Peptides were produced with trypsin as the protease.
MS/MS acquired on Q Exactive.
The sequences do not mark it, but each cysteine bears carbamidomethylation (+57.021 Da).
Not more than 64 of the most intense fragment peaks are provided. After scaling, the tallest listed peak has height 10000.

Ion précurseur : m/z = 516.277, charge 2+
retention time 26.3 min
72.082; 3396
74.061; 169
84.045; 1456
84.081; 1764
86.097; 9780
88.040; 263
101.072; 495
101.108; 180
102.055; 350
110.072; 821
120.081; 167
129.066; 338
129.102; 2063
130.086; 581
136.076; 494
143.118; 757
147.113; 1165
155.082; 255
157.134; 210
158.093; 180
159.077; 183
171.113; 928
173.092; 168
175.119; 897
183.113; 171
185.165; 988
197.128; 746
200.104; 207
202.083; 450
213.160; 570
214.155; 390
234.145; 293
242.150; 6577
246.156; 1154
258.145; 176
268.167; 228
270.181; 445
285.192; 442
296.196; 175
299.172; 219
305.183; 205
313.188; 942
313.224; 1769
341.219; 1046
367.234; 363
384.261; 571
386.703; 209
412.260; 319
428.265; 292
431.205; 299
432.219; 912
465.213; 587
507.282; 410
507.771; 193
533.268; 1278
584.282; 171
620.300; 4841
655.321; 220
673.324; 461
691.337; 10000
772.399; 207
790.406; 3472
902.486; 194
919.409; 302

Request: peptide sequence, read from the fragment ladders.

With a charge of 2+, the precursor at m/z 516.277 amounts to 1030.539 Da as a neutral molecule.

y series, reading in from the C-terminus, initial value water plus a proton (19.018):
y1 175.119: +156.101 = R
y2 246.156: +71.037 = A
y 432.219: +186.063 = a gap that may be W, or A + D, or E + G (this step gives no order)
y 533.268: +101.049 = T
y 620.300: +87.032 = S
y 691.337: +71.037 = A
y 790.406: +99.069 = V
Final y -> MH+: 241.14 = a gap that may be L/I + Q (this step gives no order)

We read the b series from the N-terminus, starting from a proton (1.007):
b 129.066: +128.059 = a gap that may be Q, or A + G (this step gives no order)
b 242.150: +113.084 = L/I
b 341.219: +99.069 = V
b 412.260: +71.041 = A

That gives <gap 128.059>LVAST<gap 186.063>AR; these steps do not settle the rest. Read L as L or I.

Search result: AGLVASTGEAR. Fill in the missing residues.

The gap of 128.059 is AG, calculated 128.059.
The gap of 186.063 is GE, calculated 186.064.
Peptide mass: 1030.541 Da (calculated).

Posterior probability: 0.99
Fragment matches: 691.337 -> y7, 86.097 -> Imm-L/I, 242.150 -> b3, 620.300 -> y6, 790.406 -> y8, 72.082 -> Imm-V, 313.224 -> a4, 84.045 -> Imm-E-H2O, 533.268 -> y5, 246.156 -> y2, 341.219 -> b4, 185.165 -> int(LV-CO), 171.113 -> int(GL), 432.219 -> y4, 175.119 -> y1, 143.118 -> int(GL-CO), 384.261 -> a5, 213.160 -> int(LV), 101.072 -> a2, 673.324 -> y7-H2O, 270.181 -> int(GLV), 214.155 -> a3, 102.055 -> Imm-E, 129.066 -> b2, 412.260 -> b5, 386.703 -> y8-H2O++, 772.399 -> y8-H2O, 159.077 -> int(AS), 158.093 -> y1-NH3, 258.145 -> int(VAS), 74.061 -> Imm-T